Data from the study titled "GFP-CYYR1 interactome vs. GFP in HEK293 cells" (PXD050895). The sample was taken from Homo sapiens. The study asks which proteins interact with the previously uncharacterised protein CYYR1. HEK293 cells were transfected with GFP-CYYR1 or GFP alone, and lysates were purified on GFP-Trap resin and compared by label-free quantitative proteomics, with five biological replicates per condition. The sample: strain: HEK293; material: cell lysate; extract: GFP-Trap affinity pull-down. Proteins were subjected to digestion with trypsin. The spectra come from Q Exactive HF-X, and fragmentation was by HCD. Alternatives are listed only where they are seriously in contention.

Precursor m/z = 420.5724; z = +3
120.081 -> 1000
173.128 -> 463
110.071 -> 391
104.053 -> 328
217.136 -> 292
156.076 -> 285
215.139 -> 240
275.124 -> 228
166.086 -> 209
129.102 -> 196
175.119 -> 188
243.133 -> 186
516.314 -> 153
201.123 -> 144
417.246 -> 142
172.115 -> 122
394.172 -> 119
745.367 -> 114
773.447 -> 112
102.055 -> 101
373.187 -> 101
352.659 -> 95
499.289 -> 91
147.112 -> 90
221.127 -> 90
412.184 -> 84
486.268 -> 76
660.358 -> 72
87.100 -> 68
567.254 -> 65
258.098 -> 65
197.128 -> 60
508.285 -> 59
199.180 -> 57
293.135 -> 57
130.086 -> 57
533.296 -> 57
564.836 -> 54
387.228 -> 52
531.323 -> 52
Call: MLEILEQQKK [99%]
Modified residues: none | Elemental formula: C55H98N14O17S | Theoretical neutral mass: 1258.6955 Da | Share of listed intensity explained: 24% | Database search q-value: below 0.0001 | Source protein: Uridine 5'-monophosphate synthase (UMPS, P11172) | Observed mass: 1258.695 Da
Matched peaks: {"102.06": "imm(E)", "104.05": "imm(M)", "129.10": "y1-H2O", "130.09": "y1-NH3", "147.11": "y1", "217.14": "a2", "387.23": "y6 2+", "499.29": "y8-H2O 2+", "508.29": "y8 2+", "531.32": "y4", "564.84": "y9 2+", "660.36": "y5", "773.45": "y6"}